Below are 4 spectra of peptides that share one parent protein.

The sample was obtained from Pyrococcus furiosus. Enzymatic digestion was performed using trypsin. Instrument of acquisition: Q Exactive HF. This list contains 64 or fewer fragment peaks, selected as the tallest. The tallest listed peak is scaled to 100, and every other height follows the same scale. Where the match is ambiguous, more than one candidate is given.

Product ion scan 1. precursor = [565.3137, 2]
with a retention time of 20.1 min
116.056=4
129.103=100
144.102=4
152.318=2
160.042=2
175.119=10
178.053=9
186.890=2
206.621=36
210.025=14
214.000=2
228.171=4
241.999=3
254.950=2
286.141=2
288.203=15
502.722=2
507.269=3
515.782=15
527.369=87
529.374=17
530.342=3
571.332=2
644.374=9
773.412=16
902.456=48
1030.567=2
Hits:
- VKEENLELR	confident, 99%
Matched peaks: 175.119 (y_1) | 228.171 (b_2) | 288.203 (y_2) | 507.269 (y_8-NH3(2+)) | 515.782 (y_8(2+)) | 644.374 (y_5) | 773.412 (y_6) | 902.456 (y_7) | 1030.567 (y_8)

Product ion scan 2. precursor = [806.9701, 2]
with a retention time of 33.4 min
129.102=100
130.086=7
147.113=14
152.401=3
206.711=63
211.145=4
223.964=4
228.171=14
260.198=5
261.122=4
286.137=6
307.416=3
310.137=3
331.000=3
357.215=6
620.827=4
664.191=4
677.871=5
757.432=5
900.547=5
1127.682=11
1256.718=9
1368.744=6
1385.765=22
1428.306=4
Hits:
- VKEENLELRELLK	confident, 99%
Matched peaks: 129.102 (y_1-H2O) | 130.086 (y_1-NH3) | 147.113 (y_1) | 211.145 (b_2-NH3) | 228.171 (b_2) | 260.198 (y_2) | 357.215 (b_3) | 620.827 (b_10(2+)) | 757.432 (y_12(2+)) | 900.547 (y_7) | 1127.682 (y_9) | 1256.718 (y_10) | 1368.744 (y_11-NH3) | 1385.765 (y_11)

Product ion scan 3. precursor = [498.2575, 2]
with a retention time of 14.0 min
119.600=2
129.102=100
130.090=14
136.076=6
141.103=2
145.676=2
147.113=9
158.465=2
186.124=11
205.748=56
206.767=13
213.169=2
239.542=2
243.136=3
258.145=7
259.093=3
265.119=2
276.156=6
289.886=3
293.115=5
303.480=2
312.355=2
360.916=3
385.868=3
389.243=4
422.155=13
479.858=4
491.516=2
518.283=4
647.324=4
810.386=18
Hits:
- GKYEEIEK	confident, 99%
Matched peaks: 129.102 (y_1-H2O) | 136.076 (immonium Y) | 147.113 (y_1) | 186.124 (b_2) | 258.145 (y_2-H2O) | 276.156 (y_2) | 389.243 (y_3) | 422.155 (internal YEE) | 518.283 (y_4) | 647.324 (y_5) | 810.386 (y_6)

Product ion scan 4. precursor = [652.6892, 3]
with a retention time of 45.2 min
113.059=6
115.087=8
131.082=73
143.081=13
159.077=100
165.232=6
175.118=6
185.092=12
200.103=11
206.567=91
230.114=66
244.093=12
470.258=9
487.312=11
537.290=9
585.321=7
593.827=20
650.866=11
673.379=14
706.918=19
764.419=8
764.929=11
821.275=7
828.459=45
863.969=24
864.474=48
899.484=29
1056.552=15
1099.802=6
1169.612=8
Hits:
- SAAAGADLLIIATDADRVGR	confident, 99%
Matched peaks: 115.087 (internal AA-CO) | 131.082 (a_2) | 143.081 (internal AA) | 159.077 (b_2) | 175.118 (y_1) | 200.103 (internal AAG) | 230.114 (b_3) | 244.093 (internal GAD) | 487.312 (y_4) | 537.290 (y_10(2+)) | 585.321 (y_5-NH3) | 593.827 (y_11(2+)) | 673.379 (y_6) | 706.918 (y_13(2+)) | 764.419 (y_14(2+)) | 828.459 (y_16(2+)) | 863.969 (y_17(2+)) | 864.474 (y_17(2+) M+1) | 899.484 (y_18(2+)) | 1056.552 (y_10-NH3) | 1169.612 (y_11-NH3)

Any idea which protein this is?
Toprim domain-containing protein (PF1867, Q8TZW0).

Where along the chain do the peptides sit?
SAAAGADLLIIATDADRVGR (50-69), GKYEEIEK (139-146), VKEENLELR (172-180), VKEENLELRELLK (172-184).

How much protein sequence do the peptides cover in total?
14% of the sequence (41 out of 289 residues).